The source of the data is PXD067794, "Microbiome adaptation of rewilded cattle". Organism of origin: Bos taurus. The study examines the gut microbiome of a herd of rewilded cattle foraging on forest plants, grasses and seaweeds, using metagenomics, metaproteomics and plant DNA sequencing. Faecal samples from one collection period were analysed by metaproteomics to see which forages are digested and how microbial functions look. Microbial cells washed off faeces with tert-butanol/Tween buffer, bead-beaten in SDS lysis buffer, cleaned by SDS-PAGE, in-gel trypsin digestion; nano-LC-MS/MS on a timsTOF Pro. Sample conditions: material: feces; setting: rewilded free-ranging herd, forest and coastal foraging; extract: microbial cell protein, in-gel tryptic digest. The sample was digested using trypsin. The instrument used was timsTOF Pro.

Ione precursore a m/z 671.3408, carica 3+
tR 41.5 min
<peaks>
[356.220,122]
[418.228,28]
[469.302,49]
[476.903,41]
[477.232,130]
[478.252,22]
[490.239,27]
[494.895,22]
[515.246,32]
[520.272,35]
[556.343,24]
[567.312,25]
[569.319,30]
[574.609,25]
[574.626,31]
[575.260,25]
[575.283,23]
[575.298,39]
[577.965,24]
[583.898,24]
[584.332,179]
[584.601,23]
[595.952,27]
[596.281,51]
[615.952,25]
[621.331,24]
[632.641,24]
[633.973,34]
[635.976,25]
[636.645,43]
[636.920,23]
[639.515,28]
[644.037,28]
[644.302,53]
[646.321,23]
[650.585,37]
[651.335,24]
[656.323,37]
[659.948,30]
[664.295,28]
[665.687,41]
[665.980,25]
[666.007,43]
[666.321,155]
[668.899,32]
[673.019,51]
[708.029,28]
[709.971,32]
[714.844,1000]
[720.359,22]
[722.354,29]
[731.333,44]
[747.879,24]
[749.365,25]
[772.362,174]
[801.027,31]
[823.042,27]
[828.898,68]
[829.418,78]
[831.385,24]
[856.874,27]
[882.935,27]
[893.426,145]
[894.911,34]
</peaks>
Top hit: LLELDPPPEQDVEHPGAR
Confidence in the match: fairly confident, 90%
Modified residues: none; Molecular formula: C88H138N24O30; Explained intensity: 54%; Cleavages seen: 5 of 17; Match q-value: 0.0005
Assigned peaks:
b3+ 356.22
b4+ 469.30
y5-NH3+ 520.27
b5+ 584.33
y16+++ 595.95
y16+++ isotope 596.28
PPPEQD internal 664.30
y6+ 666.32
y13++ 714.84
y14++ 772.36
y15++ 828.90
y16++ 893.43